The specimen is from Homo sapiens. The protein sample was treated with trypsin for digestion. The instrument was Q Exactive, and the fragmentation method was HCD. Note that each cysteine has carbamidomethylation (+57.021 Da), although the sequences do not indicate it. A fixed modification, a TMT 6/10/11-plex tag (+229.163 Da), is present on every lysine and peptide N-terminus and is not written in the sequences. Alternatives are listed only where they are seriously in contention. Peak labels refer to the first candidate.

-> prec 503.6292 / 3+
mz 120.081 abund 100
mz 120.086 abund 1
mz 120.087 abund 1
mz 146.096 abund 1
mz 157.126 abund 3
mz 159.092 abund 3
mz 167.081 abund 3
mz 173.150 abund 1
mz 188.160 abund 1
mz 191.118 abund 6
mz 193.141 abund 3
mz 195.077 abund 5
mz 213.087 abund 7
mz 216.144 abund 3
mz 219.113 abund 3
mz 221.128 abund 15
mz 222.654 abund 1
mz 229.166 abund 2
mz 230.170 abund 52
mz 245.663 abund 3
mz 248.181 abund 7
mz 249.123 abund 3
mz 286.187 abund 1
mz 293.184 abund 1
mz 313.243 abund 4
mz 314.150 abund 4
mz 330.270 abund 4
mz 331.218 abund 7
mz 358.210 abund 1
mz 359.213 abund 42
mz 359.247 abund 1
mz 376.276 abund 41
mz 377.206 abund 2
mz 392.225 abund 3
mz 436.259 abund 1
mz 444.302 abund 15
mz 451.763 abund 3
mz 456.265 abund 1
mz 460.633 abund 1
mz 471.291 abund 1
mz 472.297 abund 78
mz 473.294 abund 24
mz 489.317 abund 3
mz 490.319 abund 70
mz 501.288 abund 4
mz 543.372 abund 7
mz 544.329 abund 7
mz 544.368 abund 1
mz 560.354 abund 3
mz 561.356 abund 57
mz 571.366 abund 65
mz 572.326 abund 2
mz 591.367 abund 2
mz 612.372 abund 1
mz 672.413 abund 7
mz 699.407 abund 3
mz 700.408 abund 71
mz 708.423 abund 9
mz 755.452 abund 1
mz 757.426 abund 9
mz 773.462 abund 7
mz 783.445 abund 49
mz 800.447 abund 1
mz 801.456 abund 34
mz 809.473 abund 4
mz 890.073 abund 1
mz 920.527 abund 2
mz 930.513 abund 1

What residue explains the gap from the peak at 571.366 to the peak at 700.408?
Delta = 129.042; match: glutamate (E) (residue mass 129.043).

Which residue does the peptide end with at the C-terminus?
Lysine (K)

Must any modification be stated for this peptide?
None to report.

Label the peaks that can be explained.
  376.276 y(1)
  490.319 y(2)
  245.663 y(2)++
  561.356 y(3)
  708.423 y(4)
  809.473 y(5)
  359.213 b(1)
  472.297 b(2)
  571.366 b(3)
  700.408 b(4)
  801.456 b(5)
  359.247 y(1)-NH3
  473.294 y(2)-NH3
  544.329 y(3)-NH3
  783.445 b(5)-H2O
  930.513 b(6)-H2O
  331.218 a(1)
  444.302 a(2)
  543.372 a(3)
  672.413 a(4)
  773.462 a(5)
  191.118 internal FA-CO
  219.113 internal FA
  221.128 internal TF-CO
  249.123 internal TF
  120.081 Imm-F
  230.170 cleaved tag

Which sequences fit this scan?
EIVETFANK
Estimated confidence: 0.99

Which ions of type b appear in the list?
b1, b2, b3, b4 and b5.

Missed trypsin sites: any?
Zero missed sites.